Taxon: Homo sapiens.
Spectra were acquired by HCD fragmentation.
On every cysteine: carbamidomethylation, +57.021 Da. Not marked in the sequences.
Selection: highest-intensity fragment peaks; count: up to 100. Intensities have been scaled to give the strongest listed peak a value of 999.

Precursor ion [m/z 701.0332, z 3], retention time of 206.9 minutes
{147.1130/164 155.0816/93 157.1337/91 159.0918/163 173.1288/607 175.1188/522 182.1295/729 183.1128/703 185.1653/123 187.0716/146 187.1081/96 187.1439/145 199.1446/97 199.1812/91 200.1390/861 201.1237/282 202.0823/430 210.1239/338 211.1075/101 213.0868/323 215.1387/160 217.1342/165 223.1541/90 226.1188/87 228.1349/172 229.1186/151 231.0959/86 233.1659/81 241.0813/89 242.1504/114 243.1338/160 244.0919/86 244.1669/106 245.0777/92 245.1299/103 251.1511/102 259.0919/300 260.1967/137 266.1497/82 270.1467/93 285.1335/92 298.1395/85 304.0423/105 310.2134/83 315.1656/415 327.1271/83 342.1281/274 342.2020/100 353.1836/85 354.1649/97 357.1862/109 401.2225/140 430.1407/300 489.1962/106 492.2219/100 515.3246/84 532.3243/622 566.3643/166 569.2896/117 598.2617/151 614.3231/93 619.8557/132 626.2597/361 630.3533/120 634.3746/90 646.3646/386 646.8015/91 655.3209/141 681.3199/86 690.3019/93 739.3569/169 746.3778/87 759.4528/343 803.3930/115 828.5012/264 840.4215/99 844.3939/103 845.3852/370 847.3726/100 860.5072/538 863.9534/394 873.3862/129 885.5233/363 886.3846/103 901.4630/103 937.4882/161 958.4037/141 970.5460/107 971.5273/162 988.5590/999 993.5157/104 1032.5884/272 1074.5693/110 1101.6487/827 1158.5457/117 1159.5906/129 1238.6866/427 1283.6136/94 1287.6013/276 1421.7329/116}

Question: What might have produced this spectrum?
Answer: QVFPDEFHLQTLNPFLR (prob. 99%)

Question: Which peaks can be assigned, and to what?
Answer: 175.1188 (y1), 200.1390 (a2), 210.1239 (b2-H2O), 211.1075 (b2-NH3), 228.1349 (b2), 342.1281 (PDE internal), 489.1962 (FPDE internal), 492.2219 (b8-NH3 2+), 532.3243 (y4), 619.8557 (y10 2+), 626.2597 (PDEFH internal), 646.3646 (y5), 759.4528 (y6), 845.3852 (b7-H2O), 860.5072 (y7), 863.9534 (y14 2+), 937.4882 (y15 2+), 970.5460 (y8-H2O), 971.5273 (y8-NH3), 988.5590 (y8), 1101.6487 (y9), 1238.6866 (y10)

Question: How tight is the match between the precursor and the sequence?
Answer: m/z (calc) = 701.0337; error = -0.7 ppm.

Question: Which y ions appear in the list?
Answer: y1, y4, y5, y6, y7, y8, y9, y10, y14 and y15.

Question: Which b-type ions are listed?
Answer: b2.